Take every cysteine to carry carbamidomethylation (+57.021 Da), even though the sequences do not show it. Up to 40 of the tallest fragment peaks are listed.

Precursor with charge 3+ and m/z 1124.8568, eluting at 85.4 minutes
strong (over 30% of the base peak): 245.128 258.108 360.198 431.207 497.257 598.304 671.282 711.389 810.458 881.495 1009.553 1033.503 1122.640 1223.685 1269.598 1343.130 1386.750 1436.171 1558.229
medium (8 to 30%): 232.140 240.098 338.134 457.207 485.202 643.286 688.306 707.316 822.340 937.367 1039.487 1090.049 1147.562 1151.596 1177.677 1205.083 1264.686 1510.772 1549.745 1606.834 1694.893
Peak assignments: 232.140 is y2 | 360.198 is y3 | 497.257 is y4 | 598.304 is y5 | 711.389 is y6 | 810.458 is y7 | 881.495 is y8 | 1009.553 is y9 | 1122.640 is y10 | 1223.685 is y11 | 1386.750 is y12 | 1606.834 is y14 | 1033.503 is y19^2+ | 1090.049 is y20^2+ | 1147.562 is y21^2+ | 1205.083 is y22^2+ | 1269.598 is y23^2+ | 1343.130 is y24^2+ | 1436.171 is y25^2+ | 1558.229 is y27^2+ | 258.108 is b2 | 688.306 is b5 | 240.098 is b2-H2O | 338.134 is b3-NH3 | 485.202 is b4-NH3 | 671.282 is b5-NH3 | 245.128 is int PF | 431.207 is int PFW | 707.316 is int PFWFE | 822.340 is int PFWFED
ID: QEPFWFEDDLGSNNSGYYTLQAVLTHQGR, almost certain, 99%
Mods: none; Elemental formula: C151H214N40O49; Share of listed intensity explained: 86%; Bond coverage: 20 of 28; Neutral mass: 3371.549 Da

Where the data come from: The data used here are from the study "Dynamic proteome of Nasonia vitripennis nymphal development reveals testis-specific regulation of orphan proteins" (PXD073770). The analysed material came from Nasonia vitripennis. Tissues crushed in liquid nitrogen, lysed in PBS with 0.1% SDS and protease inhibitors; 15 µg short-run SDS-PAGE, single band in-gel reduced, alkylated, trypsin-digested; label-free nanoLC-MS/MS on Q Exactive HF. Cleaved with trypsin. Measurements were performed with Q Exactive HF as the instrument.